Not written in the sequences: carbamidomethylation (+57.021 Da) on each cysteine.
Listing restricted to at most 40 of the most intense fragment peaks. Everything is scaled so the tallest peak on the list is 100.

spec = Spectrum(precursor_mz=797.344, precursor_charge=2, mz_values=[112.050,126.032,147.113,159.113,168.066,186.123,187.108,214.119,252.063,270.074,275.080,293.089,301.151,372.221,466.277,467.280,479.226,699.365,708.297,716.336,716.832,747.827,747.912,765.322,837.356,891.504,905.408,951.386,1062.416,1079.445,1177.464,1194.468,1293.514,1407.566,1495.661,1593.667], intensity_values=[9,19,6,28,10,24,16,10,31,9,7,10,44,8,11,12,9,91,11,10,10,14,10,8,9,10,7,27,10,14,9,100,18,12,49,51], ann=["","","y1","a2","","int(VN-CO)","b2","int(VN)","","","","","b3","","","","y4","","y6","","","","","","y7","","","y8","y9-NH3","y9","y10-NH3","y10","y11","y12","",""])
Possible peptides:
  SVNVDQNENDNSMK: firm
Modified residues: none; Chemical formula: C61H100N20O28S; Theoretical neutral mass: 1592.6737 Da; Share of listed intensity explained: 47%; Observed mass: 1592.673 Da

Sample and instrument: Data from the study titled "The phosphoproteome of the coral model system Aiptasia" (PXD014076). Sample origin: Exaiptasia diaphana. The sample: material: whole anemones; extract: TiO2 phosphopeptide enrichment after high pH fractionation. The digestion used trypsin. The peak lists were processed by MaxQuant, which moves fragments of known charge to their 1+ m/z.